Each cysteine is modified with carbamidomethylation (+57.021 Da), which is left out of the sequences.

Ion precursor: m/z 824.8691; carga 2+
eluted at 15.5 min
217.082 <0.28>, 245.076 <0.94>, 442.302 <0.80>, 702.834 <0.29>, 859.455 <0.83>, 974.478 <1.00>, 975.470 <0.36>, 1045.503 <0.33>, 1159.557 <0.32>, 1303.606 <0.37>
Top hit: DETGSNADSSENPVVK
Reliability: strong, 90%
Mass error: +0.8 ppm; Precursor neutral mass: 1647.724 Da
Assignments:
217.082 <0.28> [a2], 245.076 <0.94> [b2], 442.302 <0.80> [y4], 702.834 <0.29> [y14 2+], 859.455 <0.83> [y8], 974.478 <1.00> [y9], 975.470 <0.36> [n/a], 1045.503 <0.33> [y10], 1159.557 <0.32> [y11], 1303.606 <0.37> [y13]

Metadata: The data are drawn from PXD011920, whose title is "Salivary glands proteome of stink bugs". Digestion protease: trypsin. Acquired on Q Exactive Plus.